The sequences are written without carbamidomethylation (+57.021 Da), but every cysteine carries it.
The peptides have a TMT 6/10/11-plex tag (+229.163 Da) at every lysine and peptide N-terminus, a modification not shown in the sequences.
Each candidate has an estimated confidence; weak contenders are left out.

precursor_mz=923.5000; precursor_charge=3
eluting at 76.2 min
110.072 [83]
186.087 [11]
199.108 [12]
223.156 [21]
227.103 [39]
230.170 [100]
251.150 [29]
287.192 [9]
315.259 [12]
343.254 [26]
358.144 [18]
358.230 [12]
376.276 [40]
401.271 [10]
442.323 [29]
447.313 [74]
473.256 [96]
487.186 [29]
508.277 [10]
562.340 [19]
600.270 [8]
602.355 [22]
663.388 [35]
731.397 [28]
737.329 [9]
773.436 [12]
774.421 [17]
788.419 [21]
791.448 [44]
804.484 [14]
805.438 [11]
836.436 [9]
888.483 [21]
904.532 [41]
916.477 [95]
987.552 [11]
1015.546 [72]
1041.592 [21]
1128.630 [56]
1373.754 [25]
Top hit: LVCEGQVLPEMEIHLQTDAK [near certain, 99%]
PTMs: only the fixed ones | Molecular formula: C115[13C]8H204N28[15N]2O37S2 | Calculated mass: 2767.4654 Da | Explained intensity: 84% | Bond coverage: 15 of 19 | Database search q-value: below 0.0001 | Protein match: Heat shock protein 75 kDa, mitochondrial (Trap1, Q9CQN1) | Location: 133-152 | Species: Mus musculus | Residues the ladder does not order: P9-I13
Peak assignments: imm H = 110.072 | int. GQ = 186.087 | int. PE-CO = 199.108 | int. IH-CO = 223.156 | int. PE = 227.103 | cleaved tag = 230.170 | int. IH = 251.150 | a(1) = 315.259 | b(1) = 343.254 | int. PEM = 358.144 | y(1) = 376.276 | b(2) = 442.323 | y(2) = 447.313 | int. PEME = 487.186 | y(3) = 562.340 | int. PEMEI = 600.270 | b(3) = 602.355 | y(4) = 663.388 | b(4) = 731.397 | int. PEMEIH = 737.329 | y(5)-H2O = 773.436 | y(5)-NH3 = 774.421 | b(5) = 788.419 | y(5) = 791.448 | a(6) = 888.483 | y(6) = 904.532 | b(6) = 916.477 | a(7) = 987.552 | b(7) = 1015.546 | y(7) = 1041.592 | b(8) = 1128.630

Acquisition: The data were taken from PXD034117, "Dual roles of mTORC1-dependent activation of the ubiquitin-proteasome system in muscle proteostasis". The sample was taken from Mus musculus. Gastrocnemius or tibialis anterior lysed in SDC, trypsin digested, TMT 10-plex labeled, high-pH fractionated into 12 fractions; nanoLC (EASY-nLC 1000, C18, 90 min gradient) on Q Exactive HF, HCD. Experimental condition: material: skeletal muscle. The proteins were cleaved with trypsin. Recorded on Q Exactive HF.